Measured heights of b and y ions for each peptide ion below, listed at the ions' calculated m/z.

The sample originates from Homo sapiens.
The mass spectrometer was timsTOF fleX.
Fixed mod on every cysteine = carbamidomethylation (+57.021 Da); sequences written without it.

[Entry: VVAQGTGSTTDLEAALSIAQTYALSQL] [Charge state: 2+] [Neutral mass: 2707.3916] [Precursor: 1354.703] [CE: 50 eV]
994.520(100) y9|1130.569(96) b12
1107.604(81) y10|923.483(73) y8
1194.636(58) y11

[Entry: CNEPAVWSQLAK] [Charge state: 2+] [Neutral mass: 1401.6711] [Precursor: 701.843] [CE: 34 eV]
999.562(100) y9|902.509(17) y8
857.361(5) b7|501.176(5) b4
1128.605(4) y10|732.404(3) y6
944.393(3) b8

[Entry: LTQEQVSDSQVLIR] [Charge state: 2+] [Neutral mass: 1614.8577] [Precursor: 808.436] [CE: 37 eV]
1016.573(100) y9|917.505(85) y8
1215.585(58) b11|1116.517(49) b10
600.299(46) b5|988.458(35) b9
901.426(29) b8|786.399(25) b7
1144.632(11) y10|830.473(10) y7

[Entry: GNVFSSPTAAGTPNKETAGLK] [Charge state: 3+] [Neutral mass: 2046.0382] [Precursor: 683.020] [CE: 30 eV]
888.960(100) y18 2+|815.426(85) y17 2+
938.494(59) y19 2+|1058.584(53) y10
894.432(49) b19 2+|957.536(30) y9
1115.605(14) y11

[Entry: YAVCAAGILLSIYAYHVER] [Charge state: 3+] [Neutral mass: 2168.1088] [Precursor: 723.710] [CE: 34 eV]
918.477(100) y16 2+|1250.653(81) y10
919.471(73) b9|1003.530(69) y18 2+
968.011(65) y17 2+|937.453(51) y7
693.302(47) b7|1050.537(42) y8
1137.569(36) y9

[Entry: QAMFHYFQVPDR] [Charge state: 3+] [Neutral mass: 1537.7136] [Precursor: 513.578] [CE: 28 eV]
615.271(100) b5|924.457(54) y7
1053.461(54) b8|1061.516(42) y8
925.403(38) b7

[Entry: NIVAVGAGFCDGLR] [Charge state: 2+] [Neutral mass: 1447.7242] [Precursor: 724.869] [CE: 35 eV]
952.431(100) y9|1221.604(15) y12
989.487(13) b10|1122.536(12) y11
895.409(11) y8|1051.499(7) y10
824.372(3) y7

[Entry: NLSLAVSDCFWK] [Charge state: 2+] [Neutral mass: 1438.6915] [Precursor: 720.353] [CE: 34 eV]
1012.456(100) y8|941.419(77) y7
842.350(66) y6|1212.572(60) y10
1125.540(26) y9

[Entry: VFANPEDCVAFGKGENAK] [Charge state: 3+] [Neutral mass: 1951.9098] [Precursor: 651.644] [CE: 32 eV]
853.894(100) y16 2+|927.428(63) y17 2+
1020.547(30) y10|921.479(27) y9
773.346(26) b7|868.391(25) b16 2+
850.442(20) y8|1032.446(19) b9
1180.578(18) y11|933.377(16) b8
648.306(6) y12 2+|818.375(6) y15 2+

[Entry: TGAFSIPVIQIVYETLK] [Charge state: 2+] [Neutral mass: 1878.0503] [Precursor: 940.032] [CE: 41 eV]
1106.646(100) y9|1014.562(93) b10
1302.767(55) y11|886.503(52) b9
1415.851(37) y12|993.562(31) y8
773.419(13) b8|1127.646(13) b11